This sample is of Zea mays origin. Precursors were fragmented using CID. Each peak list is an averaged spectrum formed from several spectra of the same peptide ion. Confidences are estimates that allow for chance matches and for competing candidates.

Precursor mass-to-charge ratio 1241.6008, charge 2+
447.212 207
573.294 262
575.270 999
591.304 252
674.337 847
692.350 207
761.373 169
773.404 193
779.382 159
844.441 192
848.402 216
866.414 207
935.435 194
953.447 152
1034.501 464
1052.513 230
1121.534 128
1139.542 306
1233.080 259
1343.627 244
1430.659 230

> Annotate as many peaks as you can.
ion	m/z
y4	447.212
b5-H2O	573.294
y6	575.270
b5	591.304
y7	674.337
b6	692.350
b7-H2O	761.373
y8	773.404
b7	779.382
y9	844.441
b8-H2O	848.402
b8	866.414
b9-H2O	935.435
b9	953.447
b10-H2O	1034.501
b10	1052.513
b11-H2O	1121.534
b11	1139.542
precursor-NH3^2+	1233.080
y14	1343.627
y15	1430.659

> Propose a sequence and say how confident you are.
VNYTITSSSVSPDGTEAVVGAQDGK
Posterior probability: 99%

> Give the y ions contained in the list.
y4, y6, y7, y8, y9, y14 and y15.